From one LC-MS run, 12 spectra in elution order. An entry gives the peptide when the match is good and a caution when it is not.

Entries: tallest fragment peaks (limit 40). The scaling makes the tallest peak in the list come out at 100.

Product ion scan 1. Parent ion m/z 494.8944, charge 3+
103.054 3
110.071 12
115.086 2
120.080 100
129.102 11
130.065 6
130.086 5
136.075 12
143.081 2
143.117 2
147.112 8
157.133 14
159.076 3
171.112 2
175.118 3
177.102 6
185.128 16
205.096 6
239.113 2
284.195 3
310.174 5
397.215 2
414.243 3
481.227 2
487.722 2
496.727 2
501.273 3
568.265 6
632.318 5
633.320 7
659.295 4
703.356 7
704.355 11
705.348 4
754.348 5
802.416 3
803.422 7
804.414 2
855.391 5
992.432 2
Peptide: FGTGQHTW[Oxidation]AGNYK, outside chance
Peak annotations:
immonium H	110.071
immonium F	120.080
y1-H2O	129.102
y1-NH3	130.086
immonium Y	136.075
y1	147.112
int GT	159.076
a2	177.102
b2	205.096
int HT	239.113
y2	310.174
y8-H2O 2+	487.722
y8 2+	496.727
y12-H2O 2+	659.295
y6	754.348
y7	855.391

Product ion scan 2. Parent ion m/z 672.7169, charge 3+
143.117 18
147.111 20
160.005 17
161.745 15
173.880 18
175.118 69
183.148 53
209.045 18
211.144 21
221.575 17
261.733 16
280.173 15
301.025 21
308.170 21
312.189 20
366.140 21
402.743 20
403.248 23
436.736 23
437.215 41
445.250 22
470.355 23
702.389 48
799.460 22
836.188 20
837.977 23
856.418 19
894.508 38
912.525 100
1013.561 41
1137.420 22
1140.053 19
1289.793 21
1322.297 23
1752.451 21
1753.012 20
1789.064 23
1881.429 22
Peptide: VAHEIKNPLTPIQLSAQR selected as M+1, probable
Peak annotations:
a2	143.117
y1	175.118
int PL-CO	183.148
int PL	211.144
a3	280.173
b3	308.170
int PLT	312.189
b8-NH3 2+	436.736
b4	437.215
b8 2+	445.250
y6	702.389
y8-H2O	894.508
y8	912.525
y9	1013.561

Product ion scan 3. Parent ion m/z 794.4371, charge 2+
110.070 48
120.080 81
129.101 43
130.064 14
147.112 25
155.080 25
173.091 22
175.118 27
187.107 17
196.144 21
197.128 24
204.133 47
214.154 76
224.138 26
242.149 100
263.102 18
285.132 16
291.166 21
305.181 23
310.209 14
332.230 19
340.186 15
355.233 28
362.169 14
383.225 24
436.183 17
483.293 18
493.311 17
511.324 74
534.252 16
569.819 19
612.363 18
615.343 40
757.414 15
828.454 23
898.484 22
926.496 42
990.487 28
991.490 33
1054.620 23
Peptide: TAFDVILAAAPADK[Carbamidomethyl]K, favoured; TAFDVILAAAPADKK[Carbamidomethyl], outside chance
Peak annotations, assuming the first:
immonium F	120.080
y1-H2O	129.101
y1	147.112
b2-H2O	155.080
b2	173.091
y2	332.230
int FDV	362.169
b5	534.252
y5	615.343
y7	757.414
y8	828.454
y10	1054.620

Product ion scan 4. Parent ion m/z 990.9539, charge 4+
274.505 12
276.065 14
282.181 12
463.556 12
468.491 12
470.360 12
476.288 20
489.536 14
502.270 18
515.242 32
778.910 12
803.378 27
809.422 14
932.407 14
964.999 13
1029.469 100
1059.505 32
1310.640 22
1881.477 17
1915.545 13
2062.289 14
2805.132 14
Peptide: DC[Carbamidomethyl]GQTSIFGDAM[Oxidation]AGHETPAHAATPPLPAIPEWDQAQR selected as M+1, uncertain
Peak annotations:
b2	276.065
int LPA	282.181
int PPLPA	476.288
y4	502.270
y8 2+	515.242
y6	803.378
y14 2+	809.422
y7	932.407
y8	1029.469
y11	1310.640

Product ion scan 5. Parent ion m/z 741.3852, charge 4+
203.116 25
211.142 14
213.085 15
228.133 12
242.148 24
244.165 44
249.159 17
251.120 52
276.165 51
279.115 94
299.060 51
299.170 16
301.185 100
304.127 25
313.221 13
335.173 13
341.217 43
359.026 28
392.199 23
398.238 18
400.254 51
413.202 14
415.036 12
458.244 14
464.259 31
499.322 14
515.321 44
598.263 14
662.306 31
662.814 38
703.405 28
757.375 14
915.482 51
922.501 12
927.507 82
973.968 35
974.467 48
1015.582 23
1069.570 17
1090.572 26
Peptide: IKDLGTFEAHGC[Carbamidomethyl]AIYSAVLPDAGTVSLR selected as M+1, uncertain
Peak annotations:
y9 2+	458.244
y7	703.405
b14 2+	757.375
y9	915.482

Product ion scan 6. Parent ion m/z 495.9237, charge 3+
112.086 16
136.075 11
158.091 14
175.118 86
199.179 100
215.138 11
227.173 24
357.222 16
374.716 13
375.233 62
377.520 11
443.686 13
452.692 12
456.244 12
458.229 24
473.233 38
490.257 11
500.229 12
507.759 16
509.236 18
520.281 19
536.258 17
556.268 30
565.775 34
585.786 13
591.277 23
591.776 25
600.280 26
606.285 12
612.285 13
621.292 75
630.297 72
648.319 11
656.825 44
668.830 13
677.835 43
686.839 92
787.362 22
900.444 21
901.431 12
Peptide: LLEIIGVYGDSLR, carrying a calcium ion in place of two protons (+37.947 Da) at an undetermined site, probable
Peak annotations:
immonium R-NH3	112.086
immonium Y	136.075
y1-NH3	158.091
y1	175.118
a2	199.179
b2	227.173
y3-H2O	357.222
y3	375.233
y10 3+	377.520
y8-H2O 2+	443.686
y8 2+	452.692
y12 3+	458.229
y9-H2O 2+	500.229
y9 2+	509.236
y10 2+	565.775
y11-H2O 2+	621.292
y11 2+	630.297
y12-H2O 2+	677.835
y12 2+	686.839

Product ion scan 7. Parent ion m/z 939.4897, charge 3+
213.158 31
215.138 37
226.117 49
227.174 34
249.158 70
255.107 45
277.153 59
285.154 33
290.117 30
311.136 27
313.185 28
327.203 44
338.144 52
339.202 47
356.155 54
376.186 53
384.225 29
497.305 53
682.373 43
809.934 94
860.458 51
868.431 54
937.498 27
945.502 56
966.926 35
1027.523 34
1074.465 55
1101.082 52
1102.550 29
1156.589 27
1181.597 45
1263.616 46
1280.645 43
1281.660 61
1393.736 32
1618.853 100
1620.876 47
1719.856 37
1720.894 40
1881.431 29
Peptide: GNTTLQFYGLTPQLVEAIADRNHQK selected as M+2, probable
Peak annotations:
b3-H2O	255.107
int PQL	339.202
b4-H2O	356.155
y5	682.373
y14 2+	809.934
y15 2+	860.458
y7	868.431
y17 2+	945.502
y10	1181.597
y11-NH3	1263.616
y11	1280.645
y12	1393.736
y14	1618.853

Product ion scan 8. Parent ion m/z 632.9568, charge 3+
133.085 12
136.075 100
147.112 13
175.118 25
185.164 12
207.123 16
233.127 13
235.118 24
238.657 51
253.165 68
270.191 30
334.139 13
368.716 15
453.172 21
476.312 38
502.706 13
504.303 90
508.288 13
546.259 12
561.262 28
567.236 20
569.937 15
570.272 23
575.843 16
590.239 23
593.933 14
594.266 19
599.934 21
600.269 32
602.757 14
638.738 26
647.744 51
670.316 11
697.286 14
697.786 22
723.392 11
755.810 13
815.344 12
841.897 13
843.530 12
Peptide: unidentified

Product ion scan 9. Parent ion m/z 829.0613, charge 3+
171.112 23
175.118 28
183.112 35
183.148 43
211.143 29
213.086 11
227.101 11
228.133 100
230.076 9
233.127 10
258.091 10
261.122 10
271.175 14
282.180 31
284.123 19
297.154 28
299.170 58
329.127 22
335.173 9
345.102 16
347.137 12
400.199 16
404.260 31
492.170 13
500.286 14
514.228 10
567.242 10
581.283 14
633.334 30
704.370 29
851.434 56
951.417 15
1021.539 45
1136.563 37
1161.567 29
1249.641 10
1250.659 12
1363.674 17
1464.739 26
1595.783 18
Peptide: GAVAVDDNFMTNLDGIFAGGDTKR selected as M+1, probable
Peak annotations:
int AV	171.112
y1	175.118
b3	228.133
int DN	230.076
a4	271.175
b4	299.170
int MTN-H2O	329.127
int DDN	345.102
int MTN	347.137
y3	404.260
int DDNF	492.170
y6	633.334
y7	704.370
y8	851.434
y10	1021.539
y11	1136.563
y12	1249.641
y14	1464.739
y15	1595.783

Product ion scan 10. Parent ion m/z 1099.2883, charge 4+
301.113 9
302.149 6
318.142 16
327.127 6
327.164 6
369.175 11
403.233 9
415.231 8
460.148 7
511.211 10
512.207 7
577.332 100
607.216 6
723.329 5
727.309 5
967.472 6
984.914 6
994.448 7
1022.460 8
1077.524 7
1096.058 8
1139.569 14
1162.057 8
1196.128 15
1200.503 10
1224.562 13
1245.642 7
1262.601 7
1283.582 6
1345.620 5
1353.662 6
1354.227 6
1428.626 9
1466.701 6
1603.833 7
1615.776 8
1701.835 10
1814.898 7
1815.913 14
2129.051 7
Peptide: QDGIDQTDKTDQTNQTNVLSGVTIFLDRDGTLNPDPGYIK selected as M+1, uncertain
Peak annotations:
b3	301.113
int PGY	318.142
int NPD	327.127
b5-H2O	511.211
b5-NH3	512.207
y5	577.332
y20 2+	1096.058
y21 2+	1139.569
y22 2+	1196.128
b11-NH3	1200.503
y23 2+	1245.642
b13-H2O	1428.626

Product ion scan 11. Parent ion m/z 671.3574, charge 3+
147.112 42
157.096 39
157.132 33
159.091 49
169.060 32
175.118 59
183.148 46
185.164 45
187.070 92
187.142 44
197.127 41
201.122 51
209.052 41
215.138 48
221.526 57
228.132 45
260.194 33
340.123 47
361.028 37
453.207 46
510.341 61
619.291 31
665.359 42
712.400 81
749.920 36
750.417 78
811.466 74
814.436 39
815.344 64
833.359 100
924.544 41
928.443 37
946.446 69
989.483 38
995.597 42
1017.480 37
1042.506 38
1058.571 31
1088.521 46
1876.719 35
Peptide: EGVVEPAELAALVSDHLLK with a sodium ion in place of a proton (+21.982 Da); the site is not settled, probable
Peak annotations:
y1	147.112
int GV	157.096
b2-H2O	169.060
b2	187.070
y3 2+	187.142
y2	260.194
int SDH	340.123
int SDHL	453.207
y4	510.341
p-H2O 3+	665.359
y6	712.400
y14 2+	749.920
y7	811.466
y15 2+	814.436
b8-H2O	815.344
b8	833.359
y8	924.544
b9-H2O	928.443
b9	946.446
a10	989.483
y9	995.597
b10	1017.480
b11	1088.521

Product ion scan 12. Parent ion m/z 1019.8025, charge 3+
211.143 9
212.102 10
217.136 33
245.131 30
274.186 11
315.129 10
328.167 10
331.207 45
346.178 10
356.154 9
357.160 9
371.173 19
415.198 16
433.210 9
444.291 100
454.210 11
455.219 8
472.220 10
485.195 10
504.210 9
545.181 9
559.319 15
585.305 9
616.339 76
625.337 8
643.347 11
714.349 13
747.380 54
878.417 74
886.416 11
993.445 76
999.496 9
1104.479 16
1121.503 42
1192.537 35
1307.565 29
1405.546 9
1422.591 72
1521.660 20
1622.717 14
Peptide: IMTSP[Oxidation]IC[Carbamidomethyl]TIEGSQTVDDAQDMMGDLGVR selected as M+1, probable
Peak annotations:
a2	217.136
b2	245.131
y2	274.186
int DAQ	315.129
b3-H2O	328.167
y3	331.207
b3	346.178
b4-H2O	415.198
b4	433.210
y4	444.291
int C[Carbamidomethyl]TIE	504.210
y5	559.319
y6	616.339
y7	747.380
y8	878.417
y9	993.445
y10-NH3	1104.479
y10	1121.503
y11	1192.537
y12	1307.565
y13	1422.591
y14	1521.660
y15	1622.717

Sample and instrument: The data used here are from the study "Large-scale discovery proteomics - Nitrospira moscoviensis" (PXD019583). Taxon: Nitrospira moscoviensis. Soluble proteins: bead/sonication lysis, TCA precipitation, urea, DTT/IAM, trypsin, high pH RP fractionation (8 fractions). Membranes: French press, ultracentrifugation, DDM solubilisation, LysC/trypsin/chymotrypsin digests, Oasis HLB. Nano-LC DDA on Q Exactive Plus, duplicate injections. The proteins underwent trypsin digestion.